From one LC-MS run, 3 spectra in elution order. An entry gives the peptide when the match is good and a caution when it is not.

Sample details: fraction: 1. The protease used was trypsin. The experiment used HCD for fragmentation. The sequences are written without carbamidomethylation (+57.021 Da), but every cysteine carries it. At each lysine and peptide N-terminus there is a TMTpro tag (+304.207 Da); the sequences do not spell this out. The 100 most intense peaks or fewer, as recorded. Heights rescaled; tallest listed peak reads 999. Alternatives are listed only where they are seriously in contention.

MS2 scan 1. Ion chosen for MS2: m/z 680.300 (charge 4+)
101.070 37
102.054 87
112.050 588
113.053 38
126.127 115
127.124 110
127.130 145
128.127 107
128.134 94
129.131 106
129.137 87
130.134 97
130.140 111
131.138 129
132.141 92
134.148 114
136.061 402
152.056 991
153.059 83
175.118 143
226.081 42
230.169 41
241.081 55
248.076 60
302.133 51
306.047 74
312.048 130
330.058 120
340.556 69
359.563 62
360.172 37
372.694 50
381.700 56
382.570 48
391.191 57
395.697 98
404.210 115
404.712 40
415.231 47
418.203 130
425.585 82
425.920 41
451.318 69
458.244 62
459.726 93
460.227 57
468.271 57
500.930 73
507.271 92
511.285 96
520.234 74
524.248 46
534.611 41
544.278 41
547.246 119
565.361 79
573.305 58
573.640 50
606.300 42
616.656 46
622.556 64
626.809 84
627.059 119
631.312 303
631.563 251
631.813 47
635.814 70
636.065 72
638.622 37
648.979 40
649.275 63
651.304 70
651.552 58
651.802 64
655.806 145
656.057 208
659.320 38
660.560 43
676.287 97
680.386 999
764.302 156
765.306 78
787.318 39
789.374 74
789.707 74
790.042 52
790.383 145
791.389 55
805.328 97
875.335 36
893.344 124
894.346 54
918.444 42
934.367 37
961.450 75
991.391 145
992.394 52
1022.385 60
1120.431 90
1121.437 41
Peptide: RKGS[+79.9663]GS[+79.9663]EQEGEEEEGGER
Est. probability: 0.80
Other contenders: -
Assigned peaks:
m/z 656.057: prec-H3PO4^4+ isotope
m/z 655.806: prec-H3PO4^4+
m/z 127.130: reporter ion
m/z 991.391: y9
m/z 175.118: y1
m/z 418.203: y4
m/z 131.138: reporter ion
m/z 547.246: y5
m/z 126.127: reporter ion
m/z 134.148: reporter ion
m/z 130.140: reporter ion
m/z 127.124: reporter ion
m/z 128.127: reporter ion
m/z 129.131: reporter ion
m/z 676.287: y6
m/z 805.328: y7
m/z 130.134: reporter ion
m/z 128.134: reporter ion
m/z 132.141: reporter ion
m/z 1120.431: y10
m/z 129.137: reporter ion
m/z 102.054: Imm-E
m/z 992.394: y9 isotope
m/z 1121.437: y10 isotope
m/z 787.318: y7-H2O
m/z 934.367: y8
m/z 101.070: Imm-Q
m/z 638.622: b11^3+

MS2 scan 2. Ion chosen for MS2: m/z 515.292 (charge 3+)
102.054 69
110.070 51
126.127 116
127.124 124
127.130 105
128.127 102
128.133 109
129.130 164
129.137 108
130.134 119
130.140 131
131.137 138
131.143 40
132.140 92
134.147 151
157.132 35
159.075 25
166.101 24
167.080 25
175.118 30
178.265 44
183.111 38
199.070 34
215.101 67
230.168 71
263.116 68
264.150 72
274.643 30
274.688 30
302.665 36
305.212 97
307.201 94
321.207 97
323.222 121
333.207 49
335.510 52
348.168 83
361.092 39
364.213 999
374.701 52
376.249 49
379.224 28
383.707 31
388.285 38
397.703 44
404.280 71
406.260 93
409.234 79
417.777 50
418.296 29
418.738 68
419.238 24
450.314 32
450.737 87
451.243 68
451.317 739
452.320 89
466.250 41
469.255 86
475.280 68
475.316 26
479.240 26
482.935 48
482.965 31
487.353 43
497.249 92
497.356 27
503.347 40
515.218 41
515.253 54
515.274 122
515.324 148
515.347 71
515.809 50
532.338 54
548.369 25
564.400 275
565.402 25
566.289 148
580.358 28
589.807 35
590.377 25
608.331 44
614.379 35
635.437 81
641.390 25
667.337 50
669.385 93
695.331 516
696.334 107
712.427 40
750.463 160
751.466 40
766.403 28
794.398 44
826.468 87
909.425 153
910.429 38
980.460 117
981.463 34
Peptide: TCEVDALK
Est. probability: 0.99
Other contenders: -
Assigned peaks:
m/z 451.317: y1
m/z 695.331: b3
m/z 564.400: y2
m/z 129.130: reporter ion
m/z 750.463: y4
m/z 909.425: b5
m/z 134.147: reporter ion
m/z 566.289: b2
m/z 131.137: reporter ion
m/z 130.140: reporter ion
m/z 127.124: reporter ion
m/z 130.134: reporter ion
m/z 980.460: b6
m/z 126.127: reporter ion
m/z 128.133: reporter ion
m/z 129.137: reporter ion
m/z 696.334: b3 isotope
m/z 127.130: reporter ion
m/z 128.127: reporter ion
m/z 305.212: cleaved tag
m/z 406.260: b1
m/z 132.140: reporter ion
m/z 452.320: y1 isotope
m/z 635.437: y3
m/z 102.054: Imm-E
m/z 667.337: a3
m/z 794.398: b4
m/z 131.143: reporter ion
m/z 751.466: y4 isotope
m/z 910.429: b5 isotope
m/z 981.463: b6 isotope
m/z 766.403: a4
m/z 565.402: y2 isotope

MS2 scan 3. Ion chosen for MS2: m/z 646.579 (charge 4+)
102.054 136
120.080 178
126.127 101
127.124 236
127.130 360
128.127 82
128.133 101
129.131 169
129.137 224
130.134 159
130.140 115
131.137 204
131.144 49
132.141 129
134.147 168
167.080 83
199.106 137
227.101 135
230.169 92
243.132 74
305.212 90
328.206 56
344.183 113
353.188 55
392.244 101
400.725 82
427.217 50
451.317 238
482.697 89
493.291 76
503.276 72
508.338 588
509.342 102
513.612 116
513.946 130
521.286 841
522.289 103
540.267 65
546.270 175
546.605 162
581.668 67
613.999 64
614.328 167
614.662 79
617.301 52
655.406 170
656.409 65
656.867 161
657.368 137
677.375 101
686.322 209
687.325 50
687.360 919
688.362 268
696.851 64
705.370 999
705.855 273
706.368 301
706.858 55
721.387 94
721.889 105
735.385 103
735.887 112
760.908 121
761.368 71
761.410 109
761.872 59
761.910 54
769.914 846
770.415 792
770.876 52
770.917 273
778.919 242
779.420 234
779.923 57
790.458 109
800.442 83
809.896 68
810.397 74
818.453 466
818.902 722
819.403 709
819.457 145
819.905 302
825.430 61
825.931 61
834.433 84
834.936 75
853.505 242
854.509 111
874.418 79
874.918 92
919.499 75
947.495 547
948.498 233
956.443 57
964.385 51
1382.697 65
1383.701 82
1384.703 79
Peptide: SEPSLEPESFRS[+79.9663]PTFGK
Est. probability: 0.98
Other contenders: -
Assigned peaks:
m/z 705.370: b4
m/z 687.360: b4-H2O
m/z 769.914: y11-H3PO4^2+
m/z 521.286: b2
m/z 770.415: y11-H3PO4^2+ isotope
m/z 818.902: y11^2+
m/z 819.403: y11^2+ isotope
m/z 508.338: y2
m/z 947.495: b6
m/z 818.453: b5
m/z 127.130: reporter ion
m/z 819.905: y11^2+ 2nd isotope
m/z 706.368: b4 isotope
m/z 705.855: y9^2+
m/z 770.917: y11-H3PO4^2+ 2nd isotope
m/z 688.362: b4-H2O isotope
m/z 853.505: y5
m/z 451.317: y1
m/z 127.124: reporter ion
m/z 948.498: b6 isotope
m/z 129.137: reporter ion
m/z 131.137: reporter ion
m/z 120.080: Imm-F
m/z 546.270: y11^3+
m/z 655.406: y3
m/z 129.131: reporter ion
m/z 134.147: reporter ion
m/z 546.605: y11^3+ isotope
m/z 656.867: y9-H3PO4^2+
m/z 130.134: reporter ion
m/z 819.457: b5 isotope
m/z 199.106: PT internal
m/z 657.368: y9-H3PO4^2+ isotope
m/z 102.054: Imm-E
m/z 227.101: EP internal
m/z 132.141: reporter ion
m/z 130.140: reporter ion
m/z 854.509: y5 isotope
m/z 790.458: a5
m/z 721.889: y10-H3PO4^2+ isotope
m/z 522.289: b2 isotope
m/z 509.342: y2 isotope
m/z 677.375: a4
m/z 392.244: b1
m/z 126.127: reporter ion
m/z 128.133: reporter ion
m/z 721.387: y10-H3PO4^2+
m/z 874.918: y12-H2O^2+ isotope
m/z 305.212: cleaved tag
m/z 834.433: y12-H3PO4^2+
m/z 800.442: b5-H2O
m/z 128.127: reporter ion
m/z 874.418: y12-H2O^2+
m/z 493.291: a2
m/z 919.499: a6
m/z 834.936: y12-H3PO4^2+ isotope
m/z 243.132: LE internal
m/z 810.397: y11-H2O^2+ isotope
m/z 503.276: b2-H2O
m/z 761.368: y10-H2O^2+
m/z 809.896: y11-H2O^2+
m/z 656.409: y3 isotope
m/z 696.851: y9-H2O^2+
m/z 761.872: y10-H2O^2+ isotope
m/z 328.206: y3^2+
m/z 617.301: PESFR internal
m/z 427.217: EPSL internal
m/z 131.144: reporter ion